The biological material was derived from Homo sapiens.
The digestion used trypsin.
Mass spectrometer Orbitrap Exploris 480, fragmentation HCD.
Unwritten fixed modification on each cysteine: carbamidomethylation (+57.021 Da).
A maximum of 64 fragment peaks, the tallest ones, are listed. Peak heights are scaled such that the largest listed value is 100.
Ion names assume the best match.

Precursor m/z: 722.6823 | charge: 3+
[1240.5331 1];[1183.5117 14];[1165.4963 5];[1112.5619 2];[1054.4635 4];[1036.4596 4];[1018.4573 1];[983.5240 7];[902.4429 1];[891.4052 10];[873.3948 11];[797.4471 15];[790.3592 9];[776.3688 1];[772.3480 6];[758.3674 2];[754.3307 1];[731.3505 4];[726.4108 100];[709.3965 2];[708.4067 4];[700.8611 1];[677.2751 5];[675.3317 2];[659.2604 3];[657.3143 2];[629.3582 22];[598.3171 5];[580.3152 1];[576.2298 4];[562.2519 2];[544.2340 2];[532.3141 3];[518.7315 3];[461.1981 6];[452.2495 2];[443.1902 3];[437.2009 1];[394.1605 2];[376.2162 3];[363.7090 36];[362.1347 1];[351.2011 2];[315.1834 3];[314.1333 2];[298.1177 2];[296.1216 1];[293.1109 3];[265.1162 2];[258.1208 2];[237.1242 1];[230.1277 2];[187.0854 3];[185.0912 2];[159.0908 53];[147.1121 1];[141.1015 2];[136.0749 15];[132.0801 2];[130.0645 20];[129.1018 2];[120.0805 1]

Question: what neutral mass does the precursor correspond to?
It comes to 2165.025 Da, via (m/z − 1.00728) × 3.

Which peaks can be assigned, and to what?
726.4108 (y7); 159.0908 (Imm-W); 363.7090 (y7^2); 629.3582 (y6); 797.4471 (y8); 136.0749 (Imm-Y); 1183.5117 (b10); 873.3948 (b8-H2O); 891.4052 (b8); 790.3592 (b7); 983.5240 (y9); 461.1981 (b4); 772.3480 (b7-H2O); 1165.4963 (b10-H2O); 677.2751 (b6); 1036.4596 (b9-H2O); 1054.4635 (b9); 708.4067 (y7-H2O); 576.2298 (b5); 376.2162 (y3); 659.2604 (b6-H2O); 293.1109 (int. YE); 443.1902 (b4-H2O); 315.1834 (y6^2); 675.3317 (int. PTFDTI); 265.1162 (int. TY); 452.2495 (int. PPGVT); 351.2011 (int. PPGV); 129.1018 (y1-H2O); 394.1605 (int. TYE); 1112.5619 (y10); 314.1333 (b3); 185.0912 (a2); 230.1277 (int. WA-CO); 562.2519 (int. PTFDT); 258.1208 (int. WA); 147.1121 (y1); 296.1216 (b3-H2O); 120.0805 (Imm-F); 237.1242 (int. TY-CO)

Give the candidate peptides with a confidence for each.
DPTFDTITYEWAPPGVTQK - 99%